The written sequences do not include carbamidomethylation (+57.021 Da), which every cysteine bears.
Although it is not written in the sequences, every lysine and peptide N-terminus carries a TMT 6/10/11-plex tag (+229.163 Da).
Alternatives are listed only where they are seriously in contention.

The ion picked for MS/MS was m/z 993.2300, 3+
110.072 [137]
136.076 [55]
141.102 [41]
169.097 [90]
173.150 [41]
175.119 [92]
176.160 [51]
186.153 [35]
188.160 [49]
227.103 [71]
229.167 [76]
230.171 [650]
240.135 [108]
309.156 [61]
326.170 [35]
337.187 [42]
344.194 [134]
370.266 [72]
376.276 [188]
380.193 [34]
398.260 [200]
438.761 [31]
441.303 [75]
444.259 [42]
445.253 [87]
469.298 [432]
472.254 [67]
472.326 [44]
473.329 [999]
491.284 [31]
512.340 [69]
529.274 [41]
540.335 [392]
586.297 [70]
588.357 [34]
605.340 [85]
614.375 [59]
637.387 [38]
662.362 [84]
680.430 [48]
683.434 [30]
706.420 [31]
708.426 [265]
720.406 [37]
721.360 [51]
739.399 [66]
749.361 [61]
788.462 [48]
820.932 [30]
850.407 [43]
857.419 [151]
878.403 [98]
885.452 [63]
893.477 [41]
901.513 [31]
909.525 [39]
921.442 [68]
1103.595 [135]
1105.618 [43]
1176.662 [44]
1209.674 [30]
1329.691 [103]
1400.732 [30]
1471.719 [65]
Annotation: y(1) +K 376.276, y(2) +P 473.329, y(3) +D 588.357, y(10)^2+ 788.462, y(12)^2+ +PE 901.513, b(2) +PA 398.260, b(3) +A 469.298, b(4) +A 540.335, b(5) +P 637.387, b(6) +A 708.426, b(11) 1105.618, b(12) +A 1176.662, a(2) 370.266, a(3) 441.303, a(4) 512.340, a(6) 680.430, internal AP-CO 141.102, internal AP 169.097, internal PE 227.103, internal AAP 240.135, internal APAP 337.187, internal PLKD 683.434, internal PEPLKD 909.525, tag ion 230.171
Hits:
* PAAAPAPAASAAPEPLKDSAFDPK 99%
Molecular formula: C127[13C]12H220N29[15N]3O39 | Calculated monoisotopic mass: 2976.6529 Da | Error: +5.1 ppm | Explained intensity: 61% | From protein: Myosin light chain 4 (Myl4, P09541) | Residues: 15-38 | Observed mass: 2976.668 Da | Order taken from the database: P1-A2, P7-A11, P13-E14, P15-F21

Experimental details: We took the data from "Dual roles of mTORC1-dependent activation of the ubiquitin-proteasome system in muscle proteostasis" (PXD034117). Organism(s): Mus musculus. The sample: material: skeletal muscle. For digestion, trypsin was used. Recorded on Q Exactive HF.